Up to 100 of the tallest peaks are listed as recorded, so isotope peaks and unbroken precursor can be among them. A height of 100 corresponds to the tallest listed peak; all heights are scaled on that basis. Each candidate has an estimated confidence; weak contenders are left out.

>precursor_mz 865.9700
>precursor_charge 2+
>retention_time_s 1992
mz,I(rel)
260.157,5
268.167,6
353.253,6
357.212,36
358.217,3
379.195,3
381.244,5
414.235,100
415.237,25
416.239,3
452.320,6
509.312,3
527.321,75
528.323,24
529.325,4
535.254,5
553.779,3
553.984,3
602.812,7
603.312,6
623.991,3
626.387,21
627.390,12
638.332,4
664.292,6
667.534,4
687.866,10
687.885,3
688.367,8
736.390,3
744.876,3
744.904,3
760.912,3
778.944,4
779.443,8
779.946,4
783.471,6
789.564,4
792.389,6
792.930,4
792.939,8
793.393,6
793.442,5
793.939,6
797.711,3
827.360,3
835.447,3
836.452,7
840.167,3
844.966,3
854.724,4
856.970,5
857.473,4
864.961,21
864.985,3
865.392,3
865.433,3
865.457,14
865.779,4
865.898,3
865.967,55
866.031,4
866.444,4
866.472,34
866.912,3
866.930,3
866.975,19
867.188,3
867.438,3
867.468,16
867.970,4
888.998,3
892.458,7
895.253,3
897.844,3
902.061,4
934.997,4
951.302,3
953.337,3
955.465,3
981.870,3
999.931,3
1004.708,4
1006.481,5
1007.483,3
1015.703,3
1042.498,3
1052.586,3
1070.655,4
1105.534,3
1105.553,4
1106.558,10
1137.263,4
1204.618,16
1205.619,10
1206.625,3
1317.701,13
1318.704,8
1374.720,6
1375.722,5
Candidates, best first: {"VGSYQEKVDVVLGPIQ": "very strong, 99%"}
PTMs: none | Elemental formula: C78H127N19O25 | Monoisotopic mass: 1729.9251 Da | Precursor error: +0.2 ppm | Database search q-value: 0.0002 | Protein: Scavenger receptor cysteine-rich domain-containing protein DMBT1 (Dmbt1, Q60997) | Residues: 2004-2019 | Organism: Mus musculus | Measured neutral mass: 1729.925 Da | Residues whose order the peaks leave open: V1-Q5, V8-D9
Identified fragments: y2 (260.157); int(LGP) (268.167); y3 (357.212); y3 M+1 (358.217); y4 (414.235); y4 M+1 (415.237); y4 M+2 (416.239); y5 (527.321); y5 M+1 (528.323); y5 M+2 (529.325); b5 (535.254); b11++ (602.812); b11++ M+1 (603.312); y6 (626.387); y6 M+1 (627.390); b6 (664.292); b13++ (687.866); b13++ M+1 (688.367); b14++ (736.390); b7 (792.389); b15++ (792.939); b15++ M+1 (793.442); b15++ M+2 (793.939); precursor-H2O++ (856.970); precursor-H2O++ M+1 (857.473); precursor++ (865.967); precursor++ M+1 (866.472); precursor++ M+2 (866.975); b9 (1006.481); b9 M+1 (1007.483); b10 (1105.553); b11 (1204.618); b11 M+1 (1205.619); b11 M+2 (1206.625); b12 (1317.701); b12 M+1 (1318.704); b13 (1374.720); b13 M+1 (1375.722)

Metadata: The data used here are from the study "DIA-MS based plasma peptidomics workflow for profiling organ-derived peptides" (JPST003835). This one is from Mus musculus. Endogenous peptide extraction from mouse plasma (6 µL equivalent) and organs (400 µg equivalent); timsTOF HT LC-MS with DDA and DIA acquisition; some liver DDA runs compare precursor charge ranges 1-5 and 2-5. Experimental condition: material: pancreas; extract: endogenous peptide extract. Protease treatment was omitted before the peptides were measured. Run on timsTOF HT.